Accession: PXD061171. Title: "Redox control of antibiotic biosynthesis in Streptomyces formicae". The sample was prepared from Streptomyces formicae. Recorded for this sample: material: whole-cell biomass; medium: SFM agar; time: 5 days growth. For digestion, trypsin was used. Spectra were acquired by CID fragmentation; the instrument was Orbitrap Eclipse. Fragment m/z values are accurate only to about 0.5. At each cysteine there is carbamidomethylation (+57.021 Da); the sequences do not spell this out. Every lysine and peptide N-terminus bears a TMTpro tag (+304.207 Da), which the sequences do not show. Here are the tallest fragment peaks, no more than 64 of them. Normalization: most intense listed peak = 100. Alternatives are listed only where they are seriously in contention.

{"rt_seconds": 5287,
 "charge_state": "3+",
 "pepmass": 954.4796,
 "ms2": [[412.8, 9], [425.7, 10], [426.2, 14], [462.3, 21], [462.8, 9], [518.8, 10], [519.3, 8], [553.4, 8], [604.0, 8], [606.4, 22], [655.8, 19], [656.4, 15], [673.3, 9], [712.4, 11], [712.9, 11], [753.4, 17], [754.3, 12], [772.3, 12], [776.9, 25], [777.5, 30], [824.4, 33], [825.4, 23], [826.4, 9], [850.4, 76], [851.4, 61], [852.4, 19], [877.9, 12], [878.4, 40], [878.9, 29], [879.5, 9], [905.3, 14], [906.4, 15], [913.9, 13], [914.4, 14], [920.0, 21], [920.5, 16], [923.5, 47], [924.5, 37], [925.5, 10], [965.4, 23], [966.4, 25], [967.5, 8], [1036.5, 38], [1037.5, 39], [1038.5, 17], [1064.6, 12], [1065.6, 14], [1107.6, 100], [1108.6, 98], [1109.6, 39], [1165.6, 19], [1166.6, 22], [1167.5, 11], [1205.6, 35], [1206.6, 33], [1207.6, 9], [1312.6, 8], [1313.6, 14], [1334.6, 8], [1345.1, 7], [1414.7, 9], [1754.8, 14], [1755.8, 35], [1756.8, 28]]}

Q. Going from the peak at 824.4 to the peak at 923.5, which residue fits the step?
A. The spacing of 99.1 matches valine (V), whose residue mass is 99.1.

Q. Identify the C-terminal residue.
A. R (arginine).

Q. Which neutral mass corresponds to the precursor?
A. First m/z − 1.00728, then × 3: 2860.417 Da.

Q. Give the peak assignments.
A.
553.4  y4
850.4  y7
425.7  y7^2+
965.4  y8
1064.6  y9
1165.6  y10
1312.6  y11
772.3  y13^2+
1754.8  y15
878.4  y15^2+
913.9  y16^2+
606.4  b3
824.4  b5
412.8  b5^2+
923.5  b6
462.3  b6^2+
1036.5  b7
518.8  b7^2+
1107.6  b8
753.4  y6 or b4

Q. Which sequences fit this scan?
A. DADFAVLAPDETFTVDPAELQHR
Confidence: 0.99
Could also be: n/a